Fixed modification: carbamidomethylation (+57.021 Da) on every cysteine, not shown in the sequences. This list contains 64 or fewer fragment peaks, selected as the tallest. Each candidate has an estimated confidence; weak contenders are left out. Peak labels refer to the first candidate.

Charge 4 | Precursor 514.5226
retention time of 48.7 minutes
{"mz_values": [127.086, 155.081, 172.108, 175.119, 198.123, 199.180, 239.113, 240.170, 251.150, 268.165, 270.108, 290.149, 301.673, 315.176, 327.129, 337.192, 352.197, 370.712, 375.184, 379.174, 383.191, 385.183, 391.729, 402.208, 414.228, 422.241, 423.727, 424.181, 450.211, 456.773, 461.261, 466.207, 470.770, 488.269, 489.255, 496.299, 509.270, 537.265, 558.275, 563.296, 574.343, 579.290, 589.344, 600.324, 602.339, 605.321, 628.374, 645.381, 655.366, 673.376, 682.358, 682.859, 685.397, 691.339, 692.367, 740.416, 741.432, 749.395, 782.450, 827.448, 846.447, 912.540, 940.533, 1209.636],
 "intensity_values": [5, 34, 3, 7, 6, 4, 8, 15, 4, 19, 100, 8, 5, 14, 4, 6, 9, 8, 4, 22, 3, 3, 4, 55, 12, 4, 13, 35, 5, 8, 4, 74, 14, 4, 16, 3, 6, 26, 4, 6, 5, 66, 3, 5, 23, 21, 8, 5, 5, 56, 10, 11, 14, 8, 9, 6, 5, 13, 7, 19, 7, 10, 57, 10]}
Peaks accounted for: y1 175.119 | y3 379.174 | y4 466.207 | y5 579.290 | y5++ 290.149 | y6 692.367 | y7 749.395 | y8 846.447 | y8++ 423.727 | y11++ 558.275 | b2 239.113 | b3 352.197 | b4 489.255 | b5 602.339 | b5++ 301.673 | b6 673.376 | b6++ 337.192 | b8 827.448 | b8++ 414.228 | b9 940.533 | b9++ 470.770 | b12 1209.636 | b12++ 605.321 | b14++ 682.358 | y3-CH4SO 315.176 | y4-CH4SO 402.208 | y6-CH4SO 628.374 | y7-CH4SO 685.397 | y8-CH4SO 782.450 | y8-CH4SO++ 391.729 | b6-H2O 655.366 | a4 461.261 | a5 574.343 | a6 645.381 | a9 912.540 | internal PG-CO 127.086 | internal PG 155.081 | internal HI 251.150 | internal PGL 268.165 | internal PGD 270.108 | internal GDPG 327.129 | internal LPGD 383.191 | internal PGLPG 422.241 | internal PGDPG 424.181 | internal PGLPGD 537.265 | b14++ isotope 682.859
Proposed peptides:
* THIHLAPGLPGDPGIISGM(+15.99)R, 0.99
Modified residues: oxidation on M19
Molecular formula: C90H147N27O26S
Calculated monoisotopic mass: 2054.0731 Da
Precursor error: -5.8 ppm
Explained intensity: 89%
Protein: tRNA 2'-phosphotransferase 1 (TRPT1, Q86TN4)
Position in protein: 151-170
Observed mass: 2054.061 Da

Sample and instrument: The sample under study is from Homo sapiens. Peptides were generated by digestion with trypsin. Precursors were fragmented using HCD.